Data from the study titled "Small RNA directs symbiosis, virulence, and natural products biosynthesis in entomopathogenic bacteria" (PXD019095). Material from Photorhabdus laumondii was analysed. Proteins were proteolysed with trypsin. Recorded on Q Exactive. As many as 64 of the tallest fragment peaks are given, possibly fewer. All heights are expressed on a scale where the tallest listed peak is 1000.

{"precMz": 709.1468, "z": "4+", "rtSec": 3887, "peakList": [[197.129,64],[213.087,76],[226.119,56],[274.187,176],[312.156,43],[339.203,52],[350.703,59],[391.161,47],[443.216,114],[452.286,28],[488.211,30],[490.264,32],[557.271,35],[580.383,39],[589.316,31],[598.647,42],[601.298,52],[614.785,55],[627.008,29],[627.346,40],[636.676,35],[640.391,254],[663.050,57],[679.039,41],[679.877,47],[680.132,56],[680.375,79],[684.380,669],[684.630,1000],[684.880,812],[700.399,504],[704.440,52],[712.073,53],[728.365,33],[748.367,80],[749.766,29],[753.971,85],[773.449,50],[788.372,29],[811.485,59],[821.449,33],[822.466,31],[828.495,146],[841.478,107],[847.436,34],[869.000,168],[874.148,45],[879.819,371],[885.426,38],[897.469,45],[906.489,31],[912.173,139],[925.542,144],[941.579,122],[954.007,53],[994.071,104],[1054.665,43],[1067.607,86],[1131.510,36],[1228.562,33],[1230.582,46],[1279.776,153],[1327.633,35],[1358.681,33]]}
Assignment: VPN(deam)GFAIFHLDDVKPQIIKPLSEVR (prob. 0.98)
Molecular formula: C132H209N33O36 | Calculated mass: 2832.5538 Da | Error: +1.5 ppm | Intensity explained: 84% | Source protein: Periplasmic chaperone PpiD (ppiD, A0A6L9JNT7) | Protein positions: 346-370 | Neutral mass: 2832.558 Da | Residues the ladder does not order: I7-F8, P15-Q16, P20-L21, S22-E23, V24-R25
Identified fragments: 197.129 -> b_2 | 213.087 -> internal PN(deam) | 226.119 -> internal PQ | 274.187 -> y_2 | 312.156 -> b_3 | 339.203 -> internal PQI | 350.703 -> y_6^2 | 391.161 -> internal N(deam)GFA | 443.216 -> internal LDDV | 452.286 -> internal PQII | 488.211 -> internal PN(deam)GFA | 490.264 -> y_4 | 580.383 -> internal PQIIK | 601.298 -> internal PN(deam)GFAI | 640.391 -> y_11^2 | 663.050 -> y_17^3 | 684.380 -> y_24^4 | 684.630 -> y_24^4 13C | 684.880 -> y_24^4 13C2 | 700.399 -> y_6 | 704.440 -> y_12^2 | 749.766 -> y_19^3 | 753.971 -> y_13^2 | 773.449 -> y_20^3 | 811.485 -> y_14^2 | 822.466 -> y_21^3 | 828.495 -> y_7 | 841.478 -> y_22^3 | 847.436 -> b_8 | 869.000 -> y_15^2 | 879.819 -> y_23^3 | 912.173 -> y_24^3 | 925.542 -> y_16^2 | 941.579 -> y_8 | 994.071 -> y_17^2 | 1054.665 -> y_9 | 1279.776 -> y_11 | 1327.633 -> b_12